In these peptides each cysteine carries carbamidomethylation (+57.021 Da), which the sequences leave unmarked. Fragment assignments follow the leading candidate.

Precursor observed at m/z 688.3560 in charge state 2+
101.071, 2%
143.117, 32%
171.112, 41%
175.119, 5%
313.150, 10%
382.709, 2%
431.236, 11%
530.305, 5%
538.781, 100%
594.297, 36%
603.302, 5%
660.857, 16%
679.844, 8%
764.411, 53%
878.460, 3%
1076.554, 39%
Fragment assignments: 175.119 y1 | 431.236 y3 | 530.305 y4 | 764.411 y6 | 382.709 y6^2 | 878.460 y7 | 1076.554 y9 | 538.781 y9^2 | 603.302 y10^2 | 171.112 b2 | 594.297 b6-H2O | 143.117 a2 | 679.844 precursor-NH3^2 | 313.150 internal-PTN | 101.071 immonium Q
Proposed sequence: AVEPTNPHVQQR
Certainty: high
Alternative assignments: n/a
Chemical formula: C58H94N20O19; Calculated monoisotopic mass: 1374.7004 Da; Precursor error: -2.2 ppm; Explained intensity: 96%; Protein match: Hydroxyacylglutathione hydrolase (gloB, Q88FF3); Organism: Pseudomonas putida; Residues the ladder does not order: A1-V2, P4-T5, P7-H8

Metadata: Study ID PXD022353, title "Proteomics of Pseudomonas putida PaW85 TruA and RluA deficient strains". Species sampled: Pseudomonas putida KT2440. Recorded for this sample: strain: PaW85 (KT2440 isogenic); material: whole cells; genotype: truA deletion; medium: M9 glucose + casamino acids; time: mid-log phase. Enzymatic digestion was performed using trypsin. For these measurements the instrument was LTQ Orbitrap XL.